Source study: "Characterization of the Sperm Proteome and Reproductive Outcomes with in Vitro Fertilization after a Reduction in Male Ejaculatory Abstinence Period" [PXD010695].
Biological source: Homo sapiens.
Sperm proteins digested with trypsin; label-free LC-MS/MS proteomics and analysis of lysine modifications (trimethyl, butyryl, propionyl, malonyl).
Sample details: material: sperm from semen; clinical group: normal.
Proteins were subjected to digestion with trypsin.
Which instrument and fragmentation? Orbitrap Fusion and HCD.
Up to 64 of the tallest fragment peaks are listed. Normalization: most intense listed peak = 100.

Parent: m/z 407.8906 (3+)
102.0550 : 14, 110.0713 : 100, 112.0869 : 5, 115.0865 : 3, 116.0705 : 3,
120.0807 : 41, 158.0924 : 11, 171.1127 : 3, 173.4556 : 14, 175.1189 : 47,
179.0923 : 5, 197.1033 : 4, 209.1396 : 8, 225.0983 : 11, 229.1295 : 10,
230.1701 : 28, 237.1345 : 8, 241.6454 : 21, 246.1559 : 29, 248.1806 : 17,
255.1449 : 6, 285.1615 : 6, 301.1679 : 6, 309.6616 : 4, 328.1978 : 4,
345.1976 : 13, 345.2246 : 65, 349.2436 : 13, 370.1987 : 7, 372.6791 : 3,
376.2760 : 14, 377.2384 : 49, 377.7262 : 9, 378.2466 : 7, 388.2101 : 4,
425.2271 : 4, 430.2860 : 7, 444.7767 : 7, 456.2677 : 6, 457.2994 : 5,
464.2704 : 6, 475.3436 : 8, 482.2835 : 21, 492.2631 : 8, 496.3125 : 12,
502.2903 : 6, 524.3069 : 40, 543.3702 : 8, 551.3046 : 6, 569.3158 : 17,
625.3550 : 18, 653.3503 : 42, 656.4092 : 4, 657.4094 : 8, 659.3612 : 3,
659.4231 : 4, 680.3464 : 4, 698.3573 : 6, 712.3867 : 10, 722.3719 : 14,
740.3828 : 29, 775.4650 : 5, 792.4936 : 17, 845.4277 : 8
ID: [+229.1629]-FFESHVAR [0.99]
Molecular formula: C54[13C]4H85N14[15N]O14 | Mass error: -0.4 ppm | Cleavages seen: 7 of 7 | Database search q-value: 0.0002 | Protein: Stromal cell-derived factor 1 (CXCL12, P48061) | Measured neutral mass: 1220.650 Da | Order taken from the database: none
Fragment ions:
102.0550 : 14 immonium E, 110.0713 : 100 immonium H, 112.0869 : 5 immonium R-NH3, 115.0865 : 3 n/a, 116.0705 : 3 n/a,
120.0807 : 41 immonium F, 158.0924 : 11 y(1)-NH3, 171.1127 : 3 internal VA, 173.4556 : 14 n/a, 175.1189 : 47 y(1),
179.0923 : 5 n/a, 197.1033 : 4 internal SH-CO, 209.1396 : 8 internal HV-CO, 225.0983 : 11 internal SH, 229.1295 : 10 y(2)-NH3,
230.1701 : 28 cleaved tag, 237.1345 : 8 internal HV, 241.6454 : 21 y(4)^2, 246.1559 : 29 y(2), 248.1806 : 17 n/a,
255.1449 : 6 n/a, 285.1615 : 6 y(5)^2, 301.1679 : 6 n/a, 309.6616 : 4 n/a, 328.1978 : 4 y(3)-NH3,
345.1976 : 13 n/a, 345.2246 : 65 y(3), 349.2436 : 13 a(1), 370.1987 : 7 n/a, 372.6791 : 3 n/a,
376.2760 : 14 n/a, 377.2384 : 49 b(1), 377.7262 : 9 n/a, 378.2466 : 7 n/a, 388.2101 : 4 n/a,
425.2271 : 4 n/a, 430.2860 : 7 n/a, 444.7767 : 7 n/a, 456.2677 : 6 n/a, 457.2994 : 5 n/a,
464.2704 : 6 y(4)-H2O, 475.3436 : 8 n/a, 482.2835 : 21 y(4), 492.2631 : 8 n/a, 496.3125 : 12 a(2),
502.2903 : 6 n/a, 524.3069 : 40 b(2), 543.3702 : 8 n/a, 551.3046 : 6 y(5)-H2O, 569.3158 : 17 y(5),
625.3550 : 18 a(3), 653.3503 : 42 b(3), 656.4092 : 4 n/a, 657.4094 : 8 n/a, 659.3612 : 3 n/a,
659.4231 : 4 n/a, 680.3464 : 4 y(6)-H2O, 698.3573 : 6 y(6), 712.3867 : 10 a(4), 722.3719 : 14 b(4)-H2O,
740.3828 : 29 b(4), 775.4650 : 5 n/a, 792.4936 : 17 n/a, 845.4277 : 8 y(7)